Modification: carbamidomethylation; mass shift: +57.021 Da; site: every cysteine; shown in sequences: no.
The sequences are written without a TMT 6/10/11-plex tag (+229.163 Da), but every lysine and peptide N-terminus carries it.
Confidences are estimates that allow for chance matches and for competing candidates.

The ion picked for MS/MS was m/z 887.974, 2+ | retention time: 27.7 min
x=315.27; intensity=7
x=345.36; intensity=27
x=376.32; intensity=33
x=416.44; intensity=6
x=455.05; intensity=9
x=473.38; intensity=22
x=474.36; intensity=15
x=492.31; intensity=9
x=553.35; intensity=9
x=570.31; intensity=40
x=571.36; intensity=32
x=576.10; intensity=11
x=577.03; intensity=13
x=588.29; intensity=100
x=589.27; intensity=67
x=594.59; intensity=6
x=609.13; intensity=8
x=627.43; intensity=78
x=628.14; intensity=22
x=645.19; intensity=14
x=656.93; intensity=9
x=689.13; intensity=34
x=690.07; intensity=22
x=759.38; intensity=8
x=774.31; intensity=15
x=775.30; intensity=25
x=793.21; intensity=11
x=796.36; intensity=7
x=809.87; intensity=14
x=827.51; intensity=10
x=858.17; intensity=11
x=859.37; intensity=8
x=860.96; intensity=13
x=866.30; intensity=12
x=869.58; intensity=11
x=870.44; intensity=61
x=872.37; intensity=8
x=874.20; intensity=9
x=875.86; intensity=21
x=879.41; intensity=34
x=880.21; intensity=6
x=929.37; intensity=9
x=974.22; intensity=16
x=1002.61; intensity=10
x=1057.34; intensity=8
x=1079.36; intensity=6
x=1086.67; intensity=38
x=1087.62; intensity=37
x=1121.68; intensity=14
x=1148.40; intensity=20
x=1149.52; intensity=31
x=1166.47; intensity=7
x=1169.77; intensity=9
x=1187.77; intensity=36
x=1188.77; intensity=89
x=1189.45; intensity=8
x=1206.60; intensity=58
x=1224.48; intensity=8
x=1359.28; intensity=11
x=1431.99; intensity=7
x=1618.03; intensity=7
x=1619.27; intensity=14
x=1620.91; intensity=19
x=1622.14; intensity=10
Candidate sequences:
  DQDTPSQFGPPK - 0.99
Monoisotopic mass: 1773.9303 Da; Backbone bonds with an ion: 6 of 11; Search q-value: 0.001; Protein match: Gamma-tubulin complex component 5 (Tubgcp5, Q8BKN5); Organism: Mus musculus; Observed mass: 1773.933 Da; Stretches of unproven order: Q2-D3, P5-Q7, G9-P11
Peak assignments: 345.36 = b1+, 376.32 = y1+, 473.38 = y2+ or b2+, 553.35 = y3-NH3+, 570.31 = y3+ or b3-H2O+, 588.29 = b3+, 594.59 = y9++, 627.43 = y4+, 689.13 = b4+, 774.31 = y5+, 879.41 = precursor-H2O++, 1086.67 = y8+, 1148.40 = b8+, 1169.77 = y9-H2O+, 1187.77 = y9+

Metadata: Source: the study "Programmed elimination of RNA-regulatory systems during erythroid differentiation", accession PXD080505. The study covers Homo sapiens and Mus musculus. Sample conditions: material: sorted blood reticulocytes; method: TMT multiplexed, SPS-MS3 with FAIMS; fraction: BPRP fraction 11. Protease for the digest: trypsin. The technique used to fragment the peptides was CID. The fragment scans are low resolution (about ±0.5 m/z).